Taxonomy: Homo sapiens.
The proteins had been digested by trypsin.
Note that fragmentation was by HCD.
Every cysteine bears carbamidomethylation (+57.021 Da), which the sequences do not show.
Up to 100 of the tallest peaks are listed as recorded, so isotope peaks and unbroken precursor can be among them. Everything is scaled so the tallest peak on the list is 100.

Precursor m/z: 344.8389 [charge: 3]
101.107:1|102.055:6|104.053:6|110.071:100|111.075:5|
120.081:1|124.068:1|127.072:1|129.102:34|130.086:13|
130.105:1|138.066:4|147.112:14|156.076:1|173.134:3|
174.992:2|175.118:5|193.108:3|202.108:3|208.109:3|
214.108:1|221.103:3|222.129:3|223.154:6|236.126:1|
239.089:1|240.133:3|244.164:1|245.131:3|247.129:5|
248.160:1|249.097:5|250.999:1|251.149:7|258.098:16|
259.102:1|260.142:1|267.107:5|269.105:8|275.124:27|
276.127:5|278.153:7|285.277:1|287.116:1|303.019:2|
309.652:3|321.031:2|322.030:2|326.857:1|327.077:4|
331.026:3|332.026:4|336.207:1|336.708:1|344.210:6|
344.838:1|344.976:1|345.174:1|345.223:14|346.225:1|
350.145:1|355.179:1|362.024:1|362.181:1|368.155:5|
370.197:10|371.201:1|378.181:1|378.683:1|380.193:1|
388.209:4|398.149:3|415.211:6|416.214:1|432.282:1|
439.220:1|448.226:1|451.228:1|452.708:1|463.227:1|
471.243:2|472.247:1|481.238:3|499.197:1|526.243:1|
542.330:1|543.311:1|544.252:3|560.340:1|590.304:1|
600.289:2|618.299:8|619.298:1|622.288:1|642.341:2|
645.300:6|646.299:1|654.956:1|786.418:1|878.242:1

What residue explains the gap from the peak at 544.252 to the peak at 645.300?
For a gap of 101.048, the match is threonine (T), with residue mass 101.048.

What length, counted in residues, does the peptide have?
8 residues.

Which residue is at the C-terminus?
Residue: lysine (K).

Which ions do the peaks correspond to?
101.107 → imm K
102.055 → imm E
104.053 → imm M
110.071 → imm H
111.075 → imm H 13C
129.102 → y1-H2O
130.086 → y1-NH3
130.105 → y1-H2O 13C
138.066 → b2 2+
147.112 → y1
208.109 → y3 2+
223.154 → internal HL-CO
236.126 → b4-H2O 2+
245.131 → b4 2+
247.129 → a2
249.097 → internal EH-H2O
251.149 → internal HL
260.142 → y2-H2O
267.107 → internal EH
269.105 → internal HM
275.124 → b2
276.127 → b2 13C
278.153 → y2
309.652 → b5 2+
344.838 → p 3+
345.174 → p 3+ 13C
350.145 → internal TEH-H2O
368.155 → internal TEH
370.197 → b3-H2O
371.201 → b3-H2O 13C
378.181 → b6 2+
378.683 → b6 2+ 13C
388.209 → b3
398.149 → internal EHM
415.211 → y3
416.214 → y3 13C
439.220 → y7-H2O 2+
448.226 → y7 2+
471.243 → b4-H2O
472.247 → b4-H2O 13C
481.238 → internal HLTE
499.197 → internal TEHM
526.243 → y4-H2O
544.252 → y4
590.304 → a5
600.289 → b5-H2O
618.299 → b5
619.298 → b5 13C
645.300 → y5
646.299 → y5 13C

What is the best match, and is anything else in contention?
HHLTEHMK
Confidence in the match: 0.99
Alternatives: -

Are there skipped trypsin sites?
The peptide contains none.

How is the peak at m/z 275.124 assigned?
m/z 275.124: b2, the first 2 residues (HH), charge 1+.

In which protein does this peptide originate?
Zinc finger and BTB domain-containing protein 9 (ZBTB9, Q96C00), residues 424 to 431; number of other genes with the same peptide: 1.

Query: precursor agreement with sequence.
The theoretical value, m/z 344.8396, yields a relative error of -2.1 ppm.